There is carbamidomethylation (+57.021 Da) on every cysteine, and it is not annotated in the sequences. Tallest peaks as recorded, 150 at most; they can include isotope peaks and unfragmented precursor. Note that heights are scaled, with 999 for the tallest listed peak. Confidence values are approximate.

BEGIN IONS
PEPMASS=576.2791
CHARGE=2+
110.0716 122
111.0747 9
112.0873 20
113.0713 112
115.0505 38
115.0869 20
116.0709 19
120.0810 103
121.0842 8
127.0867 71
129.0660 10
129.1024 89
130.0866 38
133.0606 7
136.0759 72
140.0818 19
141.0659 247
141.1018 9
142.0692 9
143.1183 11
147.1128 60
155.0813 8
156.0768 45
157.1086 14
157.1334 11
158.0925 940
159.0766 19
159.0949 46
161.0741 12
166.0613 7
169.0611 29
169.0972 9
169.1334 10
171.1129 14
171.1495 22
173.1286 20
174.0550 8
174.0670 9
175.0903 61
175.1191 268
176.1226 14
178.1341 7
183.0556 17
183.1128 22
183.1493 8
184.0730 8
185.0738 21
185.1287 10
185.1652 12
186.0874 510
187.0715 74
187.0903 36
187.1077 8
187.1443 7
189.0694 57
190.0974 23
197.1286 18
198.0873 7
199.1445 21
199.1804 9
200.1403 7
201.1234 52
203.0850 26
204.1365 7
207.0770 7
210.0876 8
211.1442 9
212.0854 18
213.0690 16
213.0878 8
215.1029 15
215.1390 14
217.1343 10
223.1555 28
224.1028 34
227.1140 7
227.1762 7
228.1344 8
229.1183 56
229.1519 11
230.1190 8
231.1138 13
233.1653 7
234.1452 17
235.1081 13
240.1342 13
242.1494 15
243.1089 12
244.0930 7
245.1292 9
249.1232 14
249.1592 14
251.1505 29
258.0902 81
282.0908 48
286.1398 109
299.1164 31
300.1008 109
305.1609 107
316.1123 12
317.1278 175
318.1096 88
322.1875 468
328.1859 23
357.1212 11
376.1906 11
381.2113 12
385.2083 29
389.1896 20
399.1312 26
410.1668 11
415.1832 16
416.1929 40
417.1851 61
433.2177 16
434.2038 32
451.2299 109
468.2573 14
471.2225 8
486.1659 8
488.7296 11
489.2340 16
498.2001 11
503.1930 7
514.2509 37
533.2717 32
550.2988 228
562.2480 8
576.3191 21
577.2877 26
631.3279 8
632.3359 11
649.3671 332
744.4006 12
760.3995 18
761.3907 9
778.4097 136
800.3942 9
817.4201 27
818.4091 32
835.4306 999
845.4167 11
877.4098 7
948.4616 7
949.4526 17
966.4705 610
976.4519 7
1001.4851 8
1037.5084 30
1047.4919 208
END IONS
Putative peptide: NAMGEVVEFR [near certain]
Calculated monoisotopic mass: 1150.5441 Da
Matched intensity: 72%
Cleavages seen: 9 of 9
Measured neutral mass: 1150.544 Da
Order not shown by the fragments: none
Identified fragments:
ion	m/z
Imm-R-NH3	112.0873
Imm-F	120.0810
Imm-F iso1	121.0842
y1-H2O	157.1086
a2	158.0925
GE-CO internal	159.0766
a2 iso1	159.0949
MG-CO internal	161.0741
b2-NH3	169.0611
VV-CO internal	171.1495
AM-CO internal	175.0903
y1	175.1191
y1 iso1	176.1226
b2	186.0874
GE internal	187.0715
b2 iso1	187.0903
MG internal	189.0694
VV internal	199.1445
EV-CO internal	201.1234
AM internal	203.0850
EV internal	229.1183
EV internal iso1	230.1190
GEV internal	286.1398
b3-H2O	299.1164
b3-NH3	300.1008
y2-NH3	305.1609
b3	317.1278
MGE internal	318.1096
y2	322.1875
EVV internal	328.1859
b4-NH3	357.1212
GEVV internal	385.2083
y3-H2O	433.2177
y3-NH3	434.2038
y3	451.2299
b5-NH3	486.1659
b5	503.1930
y4-NH3	533.2717
y4	550.2988
y5-NH3	632.3359
y5	649.3671
y6-H2O	760.3995
y6	778.4097
y7-H2O	817.4201
y7-NH3	818.4091
y7	835.4306
y8-H2O	948.4616
y8-NH3	949.4526
y8	966.4705
y9	1037.5084

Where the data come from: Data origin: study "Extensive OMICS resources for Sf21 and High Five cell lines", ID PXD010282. Organisms in this study: Spodoptera frugiperda and Trichoplusia ni. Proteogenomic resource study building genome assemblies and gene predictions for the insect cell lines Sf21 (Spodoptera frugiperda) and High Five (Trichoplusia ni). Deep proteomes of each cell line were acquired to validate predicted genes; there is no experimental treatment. Conditions of this sample: strain: Sf21; material: cells; extract: tryptic peptides, high pH reversed-phase prefractionated; method: MaxQuant Andromeda peak list, HCD FTMS. Proteins were digested with trypsin. The software merged each recognised isotope cluster into one peak at charge 1.